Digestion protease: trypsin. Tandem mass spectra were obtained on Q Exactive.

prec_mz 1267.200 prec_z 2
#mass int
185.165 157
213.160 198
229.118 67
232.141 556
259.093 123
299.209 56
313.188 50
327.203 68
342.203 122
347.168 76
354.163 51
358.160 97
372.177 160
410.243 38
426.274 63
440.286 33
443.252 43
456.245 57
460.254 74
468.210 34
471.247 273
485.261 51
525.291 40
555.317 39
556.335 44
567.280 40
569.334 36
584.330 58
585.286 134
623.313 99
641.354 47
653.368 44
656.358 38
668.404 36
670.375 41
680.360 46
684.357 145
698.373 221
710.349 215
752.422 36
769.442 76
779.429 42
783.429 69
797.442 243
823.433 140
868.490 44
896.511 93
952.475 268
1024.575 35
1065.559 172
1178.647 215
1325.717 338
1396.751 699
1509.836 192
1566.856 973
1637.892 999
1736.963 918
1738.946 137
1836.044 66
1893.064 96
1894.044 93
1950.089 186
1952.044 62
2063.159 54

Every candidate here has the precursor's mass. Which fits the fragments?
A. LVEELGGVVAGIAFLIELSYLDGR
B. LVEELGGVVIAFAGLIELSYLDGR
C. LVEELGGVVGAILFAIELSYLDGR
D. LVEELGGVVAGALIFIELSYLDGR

Option A.

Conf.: very high
Identified fragments:
- 232.141: y2
- 347.168: y3
- 460.254: y4
- 623.313: y5
- 710.349: y6
- 823.433: y7
- 952.475: y8
- 1065.559: y9
- 1178.647: y10
- 1325.717: y11
- 1396.751: y12
- 1509.836: y13
- 1566.856: y14
- 1637.892: y15
- 1736.963: y16
- 1836.044: y17
- 1893.064: y18
- 1950.089: y19
- 2063.159: y20
- 213.160: b2
- 342.203: b3
- 471.247: b4
- 584.330: b5
- 641.354: b6
- 698.373: b7
- 797.442: b8
- 896.511: b9
- 1024.575: b11
- 680.360: b7-H2O
- 779.429: b8-H2O
- 185.165: a2
- 443.252: a4
- 556.335: a5
- 670.375: a7
- 769.442: a8
- 229.118: int. VE
- 259.093: int. EE
- 313.188: int. GGVV
- 327.203: int. LGGV
- 358.160: int. VEE
- 372.177: int. EEL